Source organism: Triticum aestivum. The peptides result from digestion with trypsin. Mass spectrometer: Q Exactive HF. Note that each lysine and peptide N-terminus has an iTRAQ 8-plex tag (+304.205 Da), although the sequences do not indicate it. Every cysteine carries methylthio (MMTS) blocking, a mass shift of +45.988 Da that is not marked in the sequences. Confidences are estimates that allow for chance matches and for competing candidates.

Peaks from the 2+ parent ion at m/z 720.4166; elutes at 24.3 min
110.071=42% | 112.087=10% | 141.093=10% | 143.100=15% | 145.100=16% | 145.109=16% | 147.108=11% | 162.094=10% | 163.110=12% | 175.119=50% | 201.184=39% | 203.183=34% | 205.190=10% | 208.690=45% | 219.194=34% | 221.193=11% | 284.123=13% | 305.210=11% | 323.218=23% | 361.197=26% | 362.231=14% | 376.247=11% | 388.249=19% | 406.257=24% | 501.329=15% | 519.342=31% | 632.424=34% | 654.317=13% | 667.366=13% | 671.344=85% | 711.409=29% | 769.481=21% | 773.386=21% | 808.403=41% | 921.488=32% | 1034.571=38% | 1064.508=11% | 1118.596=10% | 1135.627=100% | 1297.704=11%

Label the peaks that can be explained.
* 175.119 = y1
* 671.344 = y6
* 808.403 = y7
* 921.488 = y8
* 1034.571 = y9
* 406.257 = b1
* 519.342 = b2
* 632.424 = b3
* 769.481 = b4
* 654.317 = y6-NH3
* 501.329 = b2-H2O
* 711.409 = p-H2O++
* 284.123 = int PGE
* 110.071 = Imm-H
* 112.087 = Imm-R-NH3
* 305.210 = tag ion

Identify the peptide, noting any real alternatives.
TIIHPGEVNR, probability 99%

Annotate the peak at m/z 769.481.
m/z 769.481: b4, the first 4 residues (TIIH), charge 1+.